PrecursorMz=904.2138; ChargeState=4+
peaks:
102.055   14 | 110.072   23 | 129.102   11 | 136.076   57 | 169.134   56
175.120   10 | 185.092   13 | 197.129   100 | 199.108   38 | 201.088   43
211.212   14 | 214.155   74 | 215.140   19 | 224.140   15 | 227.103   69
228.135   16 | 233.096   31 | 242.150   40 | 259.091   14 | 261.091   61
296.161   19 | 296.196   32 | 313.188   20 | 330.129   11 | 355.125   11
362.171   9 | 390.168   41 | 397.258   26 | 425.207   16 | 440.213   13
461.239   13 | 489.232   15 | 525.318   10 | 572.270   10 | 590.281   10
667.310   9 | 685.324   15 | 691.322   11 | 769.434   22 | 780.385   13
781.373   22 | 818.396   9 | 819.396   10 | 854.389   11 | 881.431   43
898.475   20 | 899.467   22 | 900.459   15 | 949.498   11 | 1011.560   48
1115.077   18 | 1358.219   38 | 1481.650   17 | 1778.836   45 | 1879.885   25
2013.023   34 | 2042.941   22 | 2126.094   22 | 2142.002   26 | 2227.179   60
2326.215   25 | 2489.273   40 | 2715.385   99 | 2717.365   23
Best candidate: QLAEENLTPEYVTIDIAHGHSNAVIEMIQHLK - fairly high, 90%
Calculated monoisotopic mass: 3612.8246 Da | Error: +0.4 ppm | Explained intensity: 75% | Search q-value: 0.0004 | Organism: Bacillus subtilis | Measured neutral mass: 3612.826 Da
Assigned peaks:
* 197.13 = internal-LT-H2O
* 2715.39 = y24
* 214.16 = a2
* 227.10 = internal-PE
* 261.09 = internal-EM
* 2227.18 = y20
* 136.08 = Imm-Y
* 1011.56 = y8
* 201.09 = internal-AE
* 881.43 = b8-H2O
* 390.17 = internal-PEY
* 242.15 = b2
* 2489.27 = y22
* 1358.22 = y24++
* 199.11 = internal-TP
* 2013.02 = y18
* 233.10 = internal-EM-CO
* 397.26 = y3
* 2326.22 = y21
* 110.07 = Imm-H
* 2126.09 = y19
* 781.37 = b7-NH3
* 769.43 = y6
* 313.19 = b3
* 898.48 = y7
* 296.16 = b3-NH3
* 215.14 = internal-LT
* 425.21 = b4-NH3
* 228.14 = internal-NL
* 489.23 = internal-PEYV
* 685.32 = b6
* 224.14 = b2-H2O
* 102.06 = Imm-E
* 259.09 = internal-EE
* 780.39 = b7-H2O
* 129.10 = y1-H2O
* 949.50 = y17++
* 330.13 = internal-AEE
* 525.32 = y4
* 590.28 = internal-PEYVT
* 667.31 = b6-H2O

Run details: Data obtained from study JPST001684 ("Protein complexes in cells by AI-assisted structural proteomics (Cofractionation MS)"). The biological material was derived from Bacillus subtilis subsp. subtilis str. 168. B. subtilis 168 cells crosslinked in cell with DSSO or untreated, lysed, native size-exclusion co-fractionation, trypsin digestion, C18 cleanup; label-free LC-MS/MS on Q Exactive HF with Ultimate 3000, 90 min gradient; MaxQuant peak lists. The proteins underwent trypsin digestion.